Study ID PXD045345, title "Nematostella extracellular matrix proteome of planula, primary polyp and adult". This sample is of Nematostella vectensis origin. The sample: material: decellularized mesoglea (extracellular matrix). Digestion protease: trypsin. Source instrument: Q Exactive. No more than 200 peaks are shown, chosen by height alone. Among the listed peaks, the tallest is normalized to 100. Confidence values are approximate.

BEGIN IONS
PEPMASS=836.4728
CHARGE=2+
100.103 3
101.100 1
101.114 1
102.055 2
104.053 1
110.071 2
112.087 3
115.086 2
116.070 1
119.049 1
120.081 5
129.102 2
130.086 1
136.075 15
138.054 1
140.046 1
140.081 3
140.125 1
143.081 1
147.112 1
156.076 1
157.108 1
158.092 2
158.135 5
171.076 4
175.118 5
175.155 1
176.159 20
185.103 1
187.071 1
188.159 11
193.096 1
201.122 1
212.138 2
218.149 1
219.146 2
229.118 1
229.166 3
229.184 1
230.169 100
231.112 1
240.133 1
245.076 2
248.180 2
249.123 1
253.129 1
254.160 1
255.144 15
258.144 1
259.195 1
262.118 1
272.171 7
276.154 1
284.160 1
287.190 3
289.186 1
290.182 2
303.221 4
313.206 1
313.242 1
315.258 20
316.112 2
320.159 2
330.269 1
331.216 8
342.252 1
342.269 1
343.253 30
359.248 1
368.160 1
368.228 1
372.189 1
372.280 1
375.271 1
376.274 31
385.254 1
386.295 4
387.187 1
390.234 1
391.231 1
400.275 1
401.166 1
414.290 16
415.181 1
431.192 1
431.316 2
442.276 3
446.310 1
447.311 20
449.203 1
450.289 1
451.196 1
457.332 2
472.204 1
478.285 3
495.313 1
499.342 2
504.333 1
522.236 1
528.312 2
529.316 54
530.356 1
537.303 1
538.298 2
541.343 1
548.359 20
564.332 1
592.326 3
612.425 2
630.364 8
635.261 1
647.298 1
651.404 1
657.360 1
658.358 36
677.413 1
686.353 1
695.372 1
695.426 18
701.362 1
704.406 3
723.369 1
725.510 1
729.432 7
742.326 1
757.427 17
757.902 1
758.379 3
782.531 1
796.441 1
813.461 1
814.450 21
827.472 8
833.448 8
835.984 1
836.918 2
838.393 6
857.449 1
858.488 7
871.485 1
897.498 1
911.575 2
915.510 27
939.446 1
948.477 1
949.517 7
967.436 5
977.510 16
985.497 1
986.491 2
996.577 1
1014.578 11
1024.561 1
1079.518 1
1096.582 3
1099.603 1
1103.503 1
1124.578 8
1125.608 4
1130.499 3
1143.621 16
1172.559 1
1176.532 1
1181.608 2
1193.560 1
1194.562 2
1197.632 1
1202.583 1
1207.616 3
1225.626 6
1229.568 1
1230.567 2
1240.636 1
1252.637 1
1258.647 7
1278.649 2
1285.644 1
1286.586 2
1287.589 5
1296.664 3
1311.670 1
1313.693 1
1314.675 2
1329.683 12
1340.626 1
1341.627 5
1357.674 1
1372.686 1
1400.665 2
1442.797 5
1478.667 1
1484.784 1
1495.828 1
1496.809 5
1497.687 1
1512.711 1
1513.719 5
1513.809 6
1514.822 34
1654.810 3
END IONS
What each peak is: 376.274 y1 +K(+229.16); 447.311 y2 +A; 548.359 y3 +T; 695.426 y4 +F; 858.488 y5 +Y; 915.510 y6 +G; 1014.578 y7 +V; 1143.621 y8 +E; 1258.647 y9 +D; 1329.683 y10 +A; 343.253 b1 +(+229.16)-L; 414.290 b2 +A; 529.316 b3 +D; 658.358 b4 +E; 757.427 b5 +V; 814.450 b6 +G; 977.510 b7 +Y; 1124.578 b8 +F; 1225.626 b9 +T; 1296.664 b10 +A; 359.248 y1-NH3; 677.413 y4-H2O; 897.498 y6-H2O; 996.577 y7-H2O; 1125.608 y8-H2O; 1240.636 y9-H2O; 1311.670 y10-H2O; 796.441 b6-H2O; 1207.616 b9-H2O; 1278.649 b10-H2O; 315.258 a1; 386.295 a2; 630.364 a4; 729.432 a5; 949.517 a7; 1096.582 a8; 1197.632 a9; 187.071 int(AD); 201.122 int(EV-CO); 229.118 int(EV); 231.112 int(FT-H2O); 245.076 int(DE); 249.123 int(FT); 316.112 int(ADE); 320.159 int(VGY); 368.160 int(GYF); 401.166 int(DEVG); 415.181 int(ADEV); 449.203 int(EVGY); 102.055 immonium E; 120.081 immonium F; 136.075 immonium Y; 230.169 tag ion
Suggested sequence: (+229.16)-LADEVGYFTAK(+229.16)
Conf.: firm
Monoisotopic mass: 1670.9285 Da | Explained intensity: 64% | Backbone bonds with an ion: 10 of 10 | Protein: Succinate--CoA ligase [GDP-forming] subunit beta, mitochondrial (NEMVEDRAFT_v1g163681, A7RX31) | Protein's organism: Nematostella vectensis